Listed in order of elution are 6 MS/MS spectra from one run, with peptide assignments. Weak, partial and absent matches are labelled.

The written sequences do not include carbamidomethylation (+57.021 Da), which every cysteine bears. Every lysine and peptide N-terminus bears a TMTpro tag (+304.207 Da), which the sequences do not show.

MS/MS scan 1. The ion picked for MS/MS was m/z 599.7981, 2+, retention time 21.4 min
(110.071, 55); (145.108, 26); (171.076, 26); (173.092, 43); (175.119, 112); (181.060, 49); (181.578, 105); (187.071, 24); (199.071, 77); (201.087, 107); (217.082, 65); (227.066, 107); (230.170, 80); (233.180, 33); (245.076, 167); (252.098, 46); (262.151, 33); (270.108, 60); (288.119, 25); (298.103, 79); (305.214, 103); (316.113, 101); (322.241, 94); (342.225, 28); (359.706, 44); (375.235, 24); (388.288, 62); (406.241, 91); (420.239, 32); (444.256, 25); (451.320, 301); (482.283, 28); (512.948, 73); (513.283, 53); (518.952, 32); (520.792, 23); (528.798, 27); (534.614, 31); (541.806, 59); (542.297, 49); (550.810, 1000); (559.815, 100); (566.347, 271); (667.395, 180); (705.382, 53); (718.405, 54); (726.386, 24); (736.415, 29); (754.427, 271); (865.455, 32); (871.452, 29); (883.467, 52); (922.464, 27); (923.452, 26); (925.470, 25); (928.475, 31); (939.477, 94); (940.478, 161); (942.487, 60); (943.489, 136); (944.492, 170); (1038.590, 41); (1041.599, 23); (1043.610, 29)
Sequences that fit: {"GGTHS(+79.97)LSR": "highly likely, 95%"}
Modified residues: phosphorylation on S5
From protein: Transmembrane protein 184B (Tmem184b, Q8BG09)
Protein positions: 378-385
Protein's organism: Mus musculus
Labelled peaks: 110.071 imm H, 175.119 y1, 262.151 y2, 305.214 tag ion, 375.235 y3, 420.239 b6-H3PO4++, 444.256 y4-H3PO4, 550.810 precursor-H3PO4++, 726.386 b5-H3PO4

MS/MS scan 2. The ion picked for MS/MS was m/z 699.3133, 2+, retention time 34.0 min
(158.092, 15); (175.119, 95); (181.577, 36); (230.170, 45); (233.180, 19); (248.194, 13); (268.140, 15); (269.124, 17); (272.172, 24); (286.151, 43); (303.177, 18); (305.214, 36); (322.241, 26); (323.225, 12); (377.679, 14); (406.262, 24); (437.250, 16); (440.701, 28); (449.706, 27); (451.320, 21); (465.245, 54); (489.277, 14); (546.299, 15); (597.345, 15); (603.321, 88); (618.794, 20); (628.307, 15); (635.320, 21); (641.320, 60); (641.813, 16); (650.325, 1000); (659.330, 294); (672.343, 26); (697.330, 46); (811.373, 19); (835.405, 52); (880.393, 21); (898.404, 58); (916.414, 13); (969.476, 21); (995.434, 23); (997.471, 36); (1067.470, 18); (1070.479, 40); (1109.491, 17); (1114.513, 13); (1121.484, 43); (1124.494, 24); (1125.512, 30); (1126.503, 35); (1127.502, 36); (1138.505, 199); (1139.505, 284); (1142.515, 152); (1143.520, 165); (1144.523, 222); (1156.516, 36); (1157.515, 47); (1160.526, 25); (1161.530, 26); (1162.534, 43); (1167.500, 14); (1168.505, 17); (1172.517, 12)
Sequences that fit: {"CYS(+79.97)GGSVQR": "almost certain, 99%"}
Modified residues: phosphorylation on S3
From protein: Protein FAM53B (Fam53b, Q8BGR5)
Protein positions: 147-155
Protein's organism: Mus musculus
Labelled peaks: 158.092 y1-NH3, 175.119 y1, 286.151 y2-NH3, 303.177 y2, 305.214 tag ion, 437.250 a1, 465.245 b1, 489.277 y4, 546.299 y5, 603.321 y6, 628.307 b2, 650.325 precursor-H3PO4++, 672.343 y7-H3PO4, 697.330 b3-H3PO4, 811.373 b5-H3PO4, 835.405 y8-H3PO4, 898.404 b6-H3PO4, 997.471 b7-H3PO4

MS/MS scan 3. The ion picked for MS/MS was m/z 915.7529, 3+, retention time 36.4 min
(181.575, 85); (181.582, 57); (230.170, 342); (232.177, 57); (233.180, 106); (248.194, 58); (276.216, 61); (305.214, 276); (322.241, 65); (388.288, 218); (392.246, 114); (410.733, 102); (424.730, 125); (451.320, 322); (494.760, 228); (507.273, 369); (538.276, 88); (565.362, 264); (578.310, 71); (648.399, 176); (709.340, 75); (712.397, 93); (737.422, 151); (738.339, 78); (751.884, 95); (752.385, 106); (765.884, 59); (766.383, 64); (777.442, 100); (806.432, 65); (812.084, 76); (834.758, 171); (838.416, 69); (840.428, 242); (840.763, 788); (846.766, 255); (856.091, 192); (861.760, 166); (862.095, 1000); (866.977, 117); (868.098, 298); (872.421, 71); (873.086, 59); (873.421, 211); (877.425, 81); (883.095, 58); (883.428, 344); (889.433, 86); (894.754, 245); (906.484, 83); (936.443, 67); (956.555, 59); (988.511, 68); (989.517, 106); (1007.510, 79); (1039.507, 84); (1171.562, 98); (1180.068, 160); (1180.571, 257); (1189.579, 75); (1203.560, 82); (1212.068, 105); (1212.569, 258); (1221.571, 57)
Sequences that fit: {"SDANRAS(+79.97)SGGGGGGLM(+15.99)EEM(+15.99)NK": "highly likely, 95%"}
Modified residues: phosphorylation on S7, oxidation on M16 and oxidation on M19
From protein: Ena/VASP-like protein (Evl, P70429)
Protein positions: 251-271
Protein's organism: Mus musculus
Labelled peaks: 305.214 tag ion, 392.246 b1, 424.730 b5++, 451.320 y1, 494.760 b7-H3PO4++, 507.273 b2, 538.276 b8-H3PO4++, 565.362 y2, 578.310 b3, 648.399 y3-CH4SO, 709.340 b14-H3PO4++, 712.397 y3, 765.884 b15-H3PO4++, 766.383 b15-H3PO4++ 13C, 777.442 y4-CH4SO, 883.095 precursor-H3PO4+++, 906.484 y5-CH4SO, 988.511 b7-H3PO4, 1189.579 b10-H3PO4

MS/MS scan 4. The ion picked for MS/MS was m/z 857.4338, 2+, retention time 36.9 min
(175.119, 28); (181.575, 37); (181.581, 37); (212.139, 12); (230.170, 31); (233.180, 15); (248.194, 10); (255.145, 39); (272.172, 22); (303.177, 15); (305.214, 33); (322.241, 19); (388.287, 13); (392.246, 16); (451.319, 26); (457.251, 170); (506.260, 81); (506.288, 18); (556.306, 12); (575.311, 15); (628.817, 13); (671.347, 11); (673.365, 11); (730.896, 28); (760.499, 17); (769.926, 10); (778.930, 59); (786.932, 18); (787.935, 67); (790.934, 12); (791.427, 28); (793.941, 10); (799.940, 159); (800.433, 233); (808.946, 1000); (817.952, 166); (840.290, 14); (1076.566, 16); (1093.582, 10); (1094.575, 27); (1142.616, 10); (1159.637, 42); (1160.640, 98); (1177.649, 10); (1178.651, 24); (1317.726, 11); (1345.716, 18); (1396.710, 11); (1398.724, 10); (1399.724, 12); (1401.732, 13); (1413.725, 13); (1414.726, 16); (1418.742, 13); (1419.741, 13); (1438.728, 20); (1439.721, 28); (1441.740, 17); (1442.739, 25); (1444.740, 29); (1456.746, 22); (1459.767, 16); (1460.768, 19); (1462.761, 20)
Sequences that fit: {"SNS(+79.97)LTRVDGQPR": "more likely than not, 75%", "SNSLT(+79.97)RVDGQPR": "less likely, 15%"}
From protein: Calmodulin-regulated spectrin-associated protein 1 (Camsap1, A2AHC3)
Protein positions: 443-454
Protein's organism: Mus musculus
Labelled peaks (top candidate): 175.119 y1, 255.145 y2-NH3, 272.172 y2, 305.214 tag ion, 392.246 b1, 457.251 y4, 506.288 b2, 575.311 b3-H3PO4, 671.347 y6, 1159.637 b8-H3PO4

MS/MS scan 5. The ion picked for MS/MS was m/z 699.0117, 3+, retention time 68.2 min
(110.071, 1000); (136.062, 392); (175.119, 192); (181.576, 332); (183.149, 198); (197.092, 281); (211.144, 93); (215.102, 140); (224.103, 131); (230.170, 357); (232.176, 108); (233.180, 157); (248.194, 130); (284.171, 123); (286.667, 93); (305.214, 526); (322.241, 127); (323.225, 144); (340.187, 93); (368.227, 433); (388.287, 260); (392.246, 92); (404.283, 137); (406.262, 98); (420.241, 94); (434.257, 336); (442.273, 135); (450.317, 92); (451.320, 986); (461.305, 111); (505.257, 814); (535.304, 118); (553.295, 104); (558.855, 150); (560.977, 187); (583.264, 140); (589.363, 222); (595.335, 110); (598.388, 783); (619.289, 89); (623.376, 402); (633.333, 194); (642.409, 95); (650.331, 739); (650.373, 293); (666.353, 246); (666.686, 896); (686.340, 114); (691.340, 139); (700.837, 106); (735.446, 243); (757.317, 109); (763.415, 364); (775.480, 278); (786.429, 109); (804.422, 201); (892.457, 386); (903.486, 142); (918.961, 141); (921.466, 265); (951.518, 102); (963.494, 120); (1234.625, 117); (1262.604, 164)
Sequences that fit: {"TEDLEAT(+79.97)SEHFK": "highly likely, 90%", "TEDLEATS(+79.97)EHFK": "less likely, 10%"}
Modified residues: phosphorylation on T7
From protein: Vesicle-associated membrane protein 8 (Vamp8, O70404)
Protein positions: 48-59
Protein's organism: Mus musculus
Labelled peaks (top candidate): 110.071 imm H, 305.214 tag ion, 368.227 y3++, 406.262 b1, 451.320 y1, 535.304 b2, 553.295 y7-H3PO4++, 598.388 y2, 650.331 b3, 666.353 precursor-H3PO4+++, 735.446 y3, 763.415 b4, 892.457 b5, 951.518 y5, 963.494 b6, 1262.604 b9-H3PO4

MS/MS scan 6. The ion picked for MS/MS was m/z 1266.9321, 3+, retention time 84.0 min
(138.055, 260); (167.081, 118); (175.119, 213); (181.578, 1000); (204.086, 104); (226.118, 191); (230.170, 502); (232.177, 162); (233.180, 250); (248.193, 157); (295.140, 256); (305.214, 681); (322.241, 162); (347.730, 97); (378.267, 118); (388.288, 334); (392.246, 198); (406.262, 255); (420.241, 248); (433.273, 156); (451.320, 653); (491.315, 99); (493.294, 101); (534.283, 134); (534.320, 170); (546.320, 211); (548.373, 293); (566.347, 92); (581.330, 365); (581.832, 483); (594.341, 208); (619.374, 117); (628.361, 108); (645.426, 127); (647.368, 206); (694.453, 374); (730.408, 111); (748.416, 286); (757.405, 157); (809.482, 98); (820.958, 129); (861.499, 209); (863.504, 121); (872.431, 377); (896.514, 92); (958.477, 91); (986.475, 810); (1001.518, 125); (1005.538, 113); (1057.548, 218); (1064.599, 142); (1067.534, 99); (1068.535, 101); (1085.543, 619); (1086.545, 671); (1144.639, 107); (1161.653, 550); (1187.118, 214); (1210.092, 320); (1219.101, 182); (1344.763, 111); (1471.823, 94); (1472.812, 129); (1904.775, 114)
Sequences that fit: {"TSTYDNVPTS(+79.97)PQSQGNPAGALS(+79.97)PPASDSKR": "about even, 60%", "TSTYDNVPTSPQS(+79.97)QGNPAGALS(+79.97)PPASDSKR": "less likely, 10%", "TSTYDNVPT(+79.97)SPQSQGNPAGALS(+79.97)PPASDSKR": "less likely, 10%"}
Labelled peaks (top candidate): 175.119 y1, 226.118 PAG internal, 305.214 tag ion, 347.730 y3++, 378.267 a1, 406.262 b1, 493.294 b2, 566.347 a3, 581.330 y8++, 581.832 y8++ 13C, 594.341 b3, 694.453 y3, 757.405 b4, 809.482 y4, 872.431 b5, 896.514 y5, 958.477 a6, 986.475 b6, 1057.548 a7, 1064.599 y7, 1067.534 b7-H2O, 1068.535 b7-H2O 13C, 1085.543 b7, 1086.545 b7 13C, 1161.653 y8, 1471.823 y12-H3PO4

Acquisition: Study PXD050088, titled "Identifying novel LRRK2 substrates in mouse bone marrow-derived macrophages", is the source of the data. In terms of species, the sample is from Mus musculus. Experimental condition: material: bone marrow-derived macrophages. Digestion enzyme: trypsin. MS2 spectra: HCD, acquired on Orbitrap Eclipse.